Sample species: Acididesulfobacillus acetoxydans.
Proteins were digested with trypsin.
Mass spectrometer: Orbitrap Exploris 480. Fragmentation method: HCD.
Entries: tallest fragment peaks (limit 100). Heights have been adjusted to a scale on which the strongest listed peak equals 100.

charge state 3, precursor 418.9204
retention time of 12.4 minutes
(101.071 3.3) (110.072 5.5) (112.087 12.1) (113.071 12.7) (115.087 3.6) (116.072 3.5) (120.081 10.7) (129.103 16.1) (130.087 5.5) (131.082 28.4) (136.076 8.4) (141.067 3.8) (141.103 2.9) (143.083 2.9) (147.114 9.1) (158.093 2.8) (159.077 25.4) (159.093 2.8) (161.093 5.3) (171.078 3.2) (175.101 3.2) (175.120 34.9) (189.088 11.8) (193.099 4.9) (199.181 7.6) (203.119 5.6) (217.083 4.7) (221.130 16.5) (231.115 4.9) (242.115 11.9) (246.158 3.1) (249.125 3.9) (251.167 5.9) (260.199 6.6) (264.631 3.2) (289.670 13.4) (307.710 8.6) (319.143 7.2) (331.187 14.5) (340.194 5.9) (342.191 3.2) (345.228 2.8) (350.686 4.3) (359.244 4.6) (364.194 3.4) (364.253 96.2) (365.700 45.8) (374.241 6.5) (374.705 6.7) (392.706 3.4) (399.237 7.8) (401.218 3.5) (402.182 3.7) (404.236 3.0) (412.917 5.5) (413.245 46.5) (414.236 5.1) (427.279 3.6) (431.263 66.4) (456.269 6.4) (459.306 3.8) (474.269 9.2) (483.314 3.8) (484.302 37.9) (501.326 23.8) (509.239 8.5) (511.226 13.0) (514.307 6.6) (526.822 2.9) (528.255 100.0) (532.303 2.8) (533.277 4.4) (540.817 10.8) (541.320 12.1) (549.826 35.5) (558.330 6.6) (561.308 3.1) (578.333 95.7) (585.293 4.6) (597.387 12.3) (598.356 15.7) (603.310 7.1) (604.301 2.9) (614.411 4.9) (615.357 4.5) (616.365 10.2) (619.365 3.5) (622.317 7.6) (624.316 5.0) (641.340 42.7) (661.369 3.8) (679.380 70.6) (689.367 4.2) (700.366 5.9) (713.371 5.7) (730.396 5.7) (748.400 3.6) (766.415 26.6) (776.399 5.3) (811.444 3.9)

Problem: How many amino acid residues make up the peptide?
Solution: Residue count: 11.

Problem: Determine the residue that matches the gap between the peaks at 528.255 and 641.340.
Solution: The gap equals 113.085 and corresponds to leucine or isoleucine (L/I), which has a residue mass of 113.084.

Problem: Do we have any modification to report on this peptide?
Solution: No modification to report.

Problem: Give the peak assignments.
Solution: y1 = 175.12, y4 = 501.33, y4^2 = 251.17, y5 = 614.41, y5^2 = 307.71, y6^2 = 364.25, y9^2 = 514.31, y10^2 = 549.83, b3 = 342.19, b5 = 528.26, b5^2 = 264.63, b6 = 641.34, b8 = 811.44, b10^2 = 540.82, y1-17 = 158.09, y3-17 = 427.28, y4-18 = 483.31, y4-17 = 484.30, y5-17 = 597.39, b5-17 = 511.23, b6-17 = 624.32, b10-17^2 = 532.30, parent-18^3 = 412.92, parent-17^3 = 413.25, Imm-R-17 = 112.09, b10^2 isotope = 541.32

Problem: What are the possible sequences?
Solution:
  RANADLIGLRR	secure, 99%
Further peaks fit a co-eluting peptide: ASTFGNLK [z=2] - y1 = 147.11, b2 = 159.08, y2 = 260.20, y3 = 374.24, y4 = 431.26, y5 = 578.33, y6 = 679.38, y7 = 766.42